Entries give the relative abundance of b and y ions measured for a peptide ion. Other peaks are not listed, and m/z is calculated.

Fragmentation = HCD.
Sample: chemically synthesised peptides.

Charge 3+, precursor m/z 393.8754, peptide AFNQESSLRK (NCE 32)
147.113 / 260 y_1
219.113 / 190 b_2
252.169 / 50 y_4++
295.685 / 130 y_5++
303.214 / 120 y_2
416.298 / 150 y_3
481.257 / 290 y_8++
503.330 / 390 y_4
554.791 / 60 y_9++
590.362 / 999 y_5
719.405 / 709 y_6
847.463 / 200 y_7

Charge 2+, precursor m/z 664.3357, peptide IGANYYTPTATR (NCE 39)
171.113 / 819 b_2
175.119 / 310 y_1
242.150 / 200 b_3
276.167 / 110 y_2
347.204 / 80 y_3
356.193 / 70 b_4
448.251 / 60 y_4
519.256 / 40 b_5
545.304 / 999 y_5
646.352 / 659 y_6
809.415 / 959 y_7
972.479 / 280 y_8
1086.521 / 170 y_9
1157.559 / 50 y_10
1214.580 / 200 y_11

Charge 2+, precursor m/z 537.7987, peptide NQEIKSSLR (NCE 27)
175.119 / 182 y_1
243.109 / 818 b_2
372.151 / 726 b_3
375.235 / 182 y_3
416.748 / 136 y_7++
462.267 / 681 y_4
480.777 / 363 y_8++
485.235 / 227 b_4
590.362 / 772 y_5
703.446 / 681 y_6
832.489 / 999 y_7
900.479 / 45 b_8

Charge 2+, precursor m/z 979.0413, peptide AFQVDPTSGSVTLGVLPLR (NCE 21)
175.119 / 70 y_1
219.113 / 110 b_2
288.203 / 10 y_2
347.171 / 939 b_3
385.256 / 769 y_3
446.240 / 430 b_4
498.340 / 639 y_4
561.267 / 929 b_5
597.408 / 40 y_5
654.430 / 390 y_6
658.320 / 10 b_6
698.912 / 210 y_14++
756.425 / 80 y_15++
759.367 / 80 b_7
767.514 / 90 y_7
805.959 / 60 y_16++
846.399 / 140 b_8
868.561 / 260 y_8
869.989 / 250 y_17++
903.421 / 50 b_9
943.523 / 30 y_18++
967.630 / 70 y_9
990.453 / 50 b_10
1054.662 / 90 y_10
1089.521 / 70 b_11
1111.683 / 230 y_11
1198.715 / 110 y_12
1299.763 / 40 y_13
1303.653 / 120 b_13
1360.674 / 20 b_14
1396.816 / 999 y_14
1459.743 / 180 b_15
1511.843 / 440 y_15
1572.827 / 160 b_16
1610.911 / 140 y_16
1782.964 / 10 b_18

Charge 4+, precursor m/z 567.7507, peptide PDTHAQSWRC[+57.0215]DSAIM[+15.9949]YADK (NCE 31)
147.113 / 240 y_1
213.087 / 50 b_2
226.100 / 70 b_4++
261.619 / 20 b_5++
262.140 / 200 y_2
314.135 / 30 b_3
322.141 / 30 y_5++
325.648 / 100 b_6++
333.177 / 210 y_3
378.683 / 70 y_6++
451.194 / 130 b_4
452.191 / 160 b_11+++
481.202 / 230 b_12+++
496.240 / 390 y_4
504.881 / 90 b_13+++
522.231 / 80 b_5
540.255 / 30 b_9++
643.276 / 440 y_5
650.289 / 40 b_6
652.289 / 60 y_16+++
673.297 / 30 y_11++
677.783 / 130 b_11++
685.972 / 40 y_17+++
721.299 / 390 b_12++
724.314 / 200 y_18+++
756.360 / 130 y_6
756.818 / 999 b_13++
809.853 / 140 y_13++
813.360 / 270 b_14++
827.397 / 40 y_7
873.882 / 60 y_14++
886.878 / 60 b_15++
909.401 / 70 y_15++

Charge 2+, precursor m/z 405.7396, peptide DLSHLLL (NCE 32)
132.102 / 330 y_1
227.108 / 30 b_4++
229.118 / 100 b_2
245.186 / 80 y_2
453.209 / 999 b_4
495.329 / 50 y_4
566.293 / 509 b_5
582.361 / 50 y_5
679.377 / 80 b_6

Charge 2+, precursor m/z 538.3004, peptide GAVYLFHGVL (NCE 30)
129.066 / 130 b_2
132.102 / 240 y_1
228.134 / 490 b_3
391.198 / 110 b_4
423.219 / 30 b_8++
425.251 / 390 y_4
474.271 / 50 y_8++
504.282 / 40 b_5
509.790 / 140 y_9++
572.319 / 360 y_5
685.403 / 470 y_6
845.430 / 130 b_8
848.466 / 999 y_7
944.499 / 150 b_9
947.535 / 140 y_8

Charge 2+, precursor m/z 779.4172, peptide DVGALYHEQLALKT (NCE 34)
120.066 / 56 y_1
215.103 / 427 b_2
248.160 / 887 y_2
272.124 / 999 b_3
343.161 / 696 b_4
361.245 / 157 y_3
432.282 / 101 y_4
456.245 / 236 b_5
470.267 / 56 y_8++
507.238 / 67 b_9++
545.366 / 56 y_5
551.798 / 67 y_9++
563.780 / 56 b_10++
608.340 / 45 y_10++
619.309 / 90 b_6
672.370 / 112 y_12++
673.424 / 56 y_6
721.904 / 56 y_13++
756.367 / 247 b_7
802.467 / 123 y_7
885.410 / 303 b_8
939.526 / 236 y_8
1013.469 / 438 b_9
1102.589 / 168 y_9
1126.553 / 359 b_10
1197.590 / 595 b_11
1215.673 / 67 y_10
1310.674 / 157 b_12
1343.732 / 67 y_12

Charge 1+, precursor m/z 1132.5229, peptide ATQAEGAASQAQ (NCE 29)
147.076 / 110 y_1
218.114 / 180 y_2
301.151 / 320 b_3
346.172 / 150 y_3
372.188 / 410 b_4
433.204 / 250 y_4
501.230 / 380 b_5
504.241 / 290 y_5
558.252 / 320 b_6
575.278 / 110 y_6
629.289 / 999 b_7
632.300 / 420 y_7
700.326 / 889 b_8
761.342 / 190 y_8
787.358 / 390 b_9
832.380 / 160 y_9
915.417 / 300 b_10
960.438 / 70 y_10
986.454 / 460 b_11